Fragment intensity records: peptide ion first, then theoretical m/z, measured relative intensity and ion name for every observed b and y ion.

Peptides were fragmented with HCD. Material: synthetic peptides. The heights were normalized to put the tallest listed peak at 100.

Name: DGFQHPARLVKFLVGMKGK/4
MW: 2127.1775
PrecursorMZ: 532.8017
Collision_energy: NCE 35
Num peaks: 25
147.1128 77 y1
173.0557 15 b2
204.1343 45 y2
232.1385 2 y4^2
260.6492 8 y5^2
310.1834 11 y6^2
320.1241 16 b3
332.2292 37 y3
366.7255 2 y7^2
440.2597 4 y8^2
455.2199 10 b8^2
463.2697 12 y4
511.7620 15 b9^2
515.3217 14 y14^3
520.2912 100 y5
561.0080 19 y15^3
585.2416 9 b5
619.3596 53 y6
625.3436 17 b11^2
698.8779 8 b12^2
732.4437 11 y7
755.4199 3 b13^2
772.4789 33 y14^2
841.0084 4 y15^2
879.5121 8 y8

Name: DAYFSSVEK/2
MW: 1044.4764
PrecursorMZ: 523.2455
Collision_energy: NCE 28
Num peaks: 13
147.1128 8 y1
187.0713 31 b2
276.1554 6 y2
350.1347 22 b3
375.2238 3 y3
430.2134 30 y7^2
462.2558 9 y4
465.7320 4 y8^2
497.2031 1 b4
549.2878 60 y5
696.3563 100 y6
859.4196 56 y7
930.4567 2 y8

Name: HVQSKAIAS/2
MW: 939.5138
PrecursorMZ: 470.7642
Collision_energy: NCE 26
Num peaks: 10
106.0499 100 y1
177.0870 30 y2
237.1346 42 b2
326.1823 10 b6^2
382.7243 37 b7^2
418.2429 28 b8^2
576.3351 11 y6
651.3573 22 b6
704.3937 30 y7
803.4622 12 y8

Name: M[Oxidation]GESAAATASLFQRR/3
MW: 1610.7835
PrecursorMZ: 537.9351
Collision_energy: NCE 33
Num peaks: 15
175.1190 14 y1
205.0641 16 b2
334.1067 10 b3
403.7352 1 y6^2
439.2538 4 y7^2
489.7776 10 y8^2
525.2961 22 y9^2
560.8147 45 y10^2
596.3333 29 y11^2
606.3470 1 y4
639.8493 100 y12^2
704.3706 26 y13^2
732.8813 36 y14^2
806.4631 1 y6
877.5002 1 y7

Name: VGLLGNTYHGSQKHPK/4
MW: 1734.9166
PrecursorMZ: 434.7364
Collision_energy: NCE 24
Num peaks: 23
147.1128 2 y1
157.0972 12 b2
191.1159 1 y3^2
244.1656 11 y2
270.1812 9 b3
381.2245 3 y3
383.2653 1 b4
391.2194 3 y7^2
394.8720 1 y10^3
432.8863 3 y11^3
451.8935 21 y12^3
459.7488 7 y8^2
489.5881 53 y13^3
498.2600 1 b14^3
541.2805 8 y9^2
546.2900 16 y15^3
591.8044 12 y10^2
637.3780 1 y5
648.8258 16 y11^2
677.3365 100 y12^2
733.8786 73 y13^2
781.4315 2 y7
918.4904 2 y8

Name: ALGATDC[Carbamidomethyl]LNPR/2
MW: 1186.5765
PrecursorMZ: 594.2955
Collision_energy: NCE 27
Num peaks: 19
175.1190 3 y1
185.1284 31 b2
242.1499 29 b3
272.1717 29 y2
313.1870 10 b4
386.2146 15 y3
414.2347 5 b5
438.2056 10 y7^2
473.7242 2 y8^2
499.2987 8 y4
502.2349 11 y9^2
529.2617 2 b6
558.7770 14 y10^2
659.3293 16 y5
774.3563 32 y6
802.3763 2 b8
875.4040 63 y7
946.4411 12 y8
1003.4626 100 y9

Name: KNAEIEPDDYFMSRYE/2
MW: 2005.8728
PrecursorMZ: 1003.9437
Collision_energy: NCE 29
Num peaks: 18
243.1452 14 b2
314.1823 13 b3
443.2249 23 b4
467.2249 4 y3
554.2569 22 y4
556.3090 34 b5
661.7715 4 y10^2
685.3515 47 b6
832.3658 13 y6
848.8854 10 b14^2
897.4312 9 b8
995.4291 83 y7
1012.4582 19 b9
1110.4561 30 y8
1225.4830 6 y9
1322.5358 100 y10
1451.5784 30 y11
1564.6625 10 y12

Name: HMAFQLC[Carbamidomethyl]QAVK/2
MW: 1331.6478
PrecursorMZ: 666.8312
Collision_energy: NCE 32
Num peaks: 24
147.1128 31 y1
246.1812 14 y2
269.1067 100 b2
308.1390 7 b5^2
317.2183 9 y3
340.1438 19 b3
364.6811 11 b6^2
444.6964 6 b7^2
445.2769 9 y4
487.2122 11 b4
497.2629 1 y8^2
544.2442 13 b9^2
605.3076 20 y5
615.2708 21 b5
718.3916 15 y6
728.3549 26 b6
846.4502 11 y7
888.3855 12 b7
993.5186 22 y8
1016.4441 11 b8
1064.5558 67 y9
1087.4812 20 b9
1186.5496 6 b10
1195.5962 32 y10

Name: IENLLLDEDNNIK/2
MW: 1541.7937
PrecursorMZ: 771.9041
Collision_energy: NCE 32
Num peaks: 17
147.1128 9 y1
243.1339 55 b2
260.1969 5 y2
357.1768 100 b3
374.2398 10 y3
470.2609 37 b4
488.2827 20 y4
583.3450 10 b5
603.3097 15 y5
732.3522 22 y6
847.3792 62 y7
960.4633 99 y8
1055.5255 4 b9
1073.5474 64 y9
1186.6313 13 y10
1300.6743 18 y11
1429.7169 4 y12

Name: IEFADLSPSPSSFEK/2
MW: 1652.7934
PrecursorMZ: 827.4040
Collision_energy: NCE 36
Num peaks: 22
147.1128 6 y1
243.1339 100 b2
276.1554 7 y2
390.2024 17 b3
423.2238 13 y3
439.7163 1 y8^2
461.2395 2 b4
483.2324 1 y9^2
510.2558 18 y4
576.2664 7 b5
597.2878 6 y5
689.3505 1 b6
694.3406 76 y6
776.3825 1 b7
781.3727 14 y7
878.4254 55 y8
965.4575 31 y9
1078.5415 8 y10
1193.5685 9 y11
1264.6056 5 y12
1411.6740 3 y13
1540.7166 1 y14

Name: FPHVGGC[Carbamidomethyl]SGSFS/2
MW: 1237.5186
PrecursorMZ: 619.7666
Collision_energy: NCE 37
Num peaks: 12
106.0499 30 y1
245.1284 12 b2
253.1183 100 y2
378.1683 3 b7^2
382.1874 81 b3
481.2558 46 b4
538.2772 14 b5
595.2987 19 b6
755.3293 36 b7
842.3614 9 b8
899.3829 40 b9
986.4149 77 b10

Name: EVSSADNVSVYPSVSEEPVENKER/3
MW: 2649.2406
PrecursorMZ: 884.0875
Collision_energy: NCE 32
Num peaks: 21
175.1190 12 y1
229.1183 23 b2
316.1503 4 b3
432.2565 4 y3
436.2352 18 y7^2
546.2994 14 y4
658.3281 5 y11^2
675.3420 13 y5
701.8441 4 y12^2
750.3704 99 y13^2
802.3577 5 b8
831.9021 70 y14^2
871.4632 100 y7
924.9523 30 y16^2
1000.5058 30 y8
1129.5483 12 y9
1216.5804 61 y10
1315.6488 13 y11
1402.6809 23 y12
1499.7336 87 y13
1662.7970 14 y14

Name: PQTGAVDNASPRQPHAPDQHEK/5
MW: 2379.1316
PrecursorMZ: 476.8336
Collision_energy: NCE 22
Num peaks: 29
147.1128 1 y1
207.1108 1 y3^2
226.1186 7 b2
271.1401 6 y4^2
276.1554 1 y2
327.1663 4 b3
377.1799 2 y6^2
384.1878 8 b4
412.6985 1 y7^2
413.2143 1 y3
455.2249 53 b5
480.5761 7 y12^3
509.5868 12 y13^3
529.7543 1 y9^2
533.2659 13 y14^3
541.2729 1 y4
554.2933 7 b6
571.2802 31 y15^3
609.6224 100 y16^3
613.9626 13 b18^3
642.6453 10 y17^3
666.3243 2 y18^3
669.3203 3 b7
720.3605 2 y12^2
753.3526 4 y6
763.8766 1 y13^2
783.3632 1 b8
799.3951 1 y14^2
824.3897 1 y7